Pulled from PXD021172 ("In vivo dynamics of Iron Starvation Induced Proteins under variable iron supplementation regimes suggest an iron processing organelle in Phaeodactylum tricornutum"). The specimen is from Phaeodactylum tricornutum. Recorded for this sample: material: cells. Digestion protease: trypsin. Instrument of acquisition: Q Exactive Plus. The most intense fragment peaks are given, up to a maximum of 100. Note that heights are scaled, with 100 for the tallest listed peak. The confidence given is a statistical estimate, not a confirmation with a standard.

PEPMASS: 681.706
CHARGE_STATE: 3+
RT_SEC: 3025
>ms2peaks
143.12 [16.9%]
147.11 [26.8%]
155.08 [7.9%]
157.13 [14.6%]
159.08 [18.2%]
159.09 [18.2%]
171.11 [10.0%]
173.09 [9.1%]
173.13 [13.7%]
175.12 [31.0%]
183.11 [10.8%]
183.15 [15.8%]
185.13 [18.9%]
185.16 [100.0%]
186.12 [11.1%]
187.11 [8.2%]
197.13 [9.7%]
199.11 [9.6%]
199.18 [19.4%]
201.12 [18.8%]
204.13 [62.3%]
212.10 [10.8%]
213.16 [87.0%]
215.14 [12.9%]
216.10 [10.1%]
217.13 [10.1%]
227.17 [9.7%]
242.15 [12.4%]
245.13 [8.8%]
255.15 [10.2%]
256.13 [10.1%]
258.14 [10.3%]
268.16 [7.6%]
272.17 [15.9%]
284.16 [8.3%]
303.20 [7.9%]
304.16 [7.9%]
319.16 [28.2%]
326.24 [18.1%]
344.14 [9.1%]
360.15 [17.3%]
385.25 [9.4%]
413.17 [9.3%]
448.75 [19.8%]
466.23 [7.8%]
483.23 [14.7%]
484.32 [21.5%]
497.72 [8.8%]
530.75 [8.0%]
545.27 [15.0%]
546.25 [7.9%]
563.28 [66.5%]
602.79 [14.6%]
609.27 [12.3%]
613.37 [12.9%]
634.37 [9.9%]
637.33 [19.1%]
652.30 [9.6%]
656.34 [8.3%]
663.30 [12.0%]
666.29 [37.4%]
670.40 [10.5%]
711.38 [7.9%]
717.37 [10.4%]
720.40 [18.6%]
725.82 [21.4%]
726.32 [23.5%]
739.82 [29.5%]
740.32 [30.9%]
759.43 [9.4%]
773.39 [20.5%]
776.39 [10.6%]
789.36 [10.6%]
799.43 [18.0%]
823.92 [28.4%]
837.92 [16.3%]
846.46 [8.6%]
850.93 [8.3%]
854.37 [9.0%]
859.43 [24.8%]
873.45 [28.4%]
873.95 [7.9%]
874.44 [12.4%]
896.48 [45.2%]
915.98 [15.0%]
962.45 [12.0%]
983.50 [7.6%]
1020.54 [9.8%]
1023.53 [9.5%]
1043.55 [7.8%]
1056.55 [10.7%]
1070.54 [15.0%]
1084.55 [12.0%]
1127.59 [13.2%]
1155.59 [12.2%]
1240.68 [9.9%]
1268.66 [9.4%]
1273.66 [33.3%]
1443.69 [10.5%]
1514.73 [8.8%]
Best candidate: VLLATGSQPFRPGGVPFDGK
Confidence: almost certain, 99%
Runners-up: none found
Mods: none | Chemical formula: C94H147N25O26 | Calculated monoisotopic mass: 2042.0949 Da | Share of listed intensity explained: 37% | Backbone bonds with an ion: 11 of 19 | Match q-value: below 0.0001 | Organism: Phaeodactylum tricornutum | Observed mass: 2042.096 Da | Residues the ladder does not order: V1-L2, G6-Q8, P9-P12, G13-V15
Peaks accounted for: 185.16 is a2+; 213.16 is b2+; 563.28 is y5+; 204.13 is y2+; 1273.66 is y12+; 823.92 is y16++; 319.16 is y3+; 147.11 is y1+; 859.43 is y17++; 773.39 is y15++; 637.33 is y12++; 326.24 is b3+; 360.15 is int PFD; 545.27 is y5-H2O+; 915.98 is y18++; 186.12 is y2-H2O+; 212.10 is int PGG; 776.39 is y8+; 850.93 is y17-NH3++; 187.11 is y2-NH3+; 546.25 is y5-NH3+; 466.23 is y4+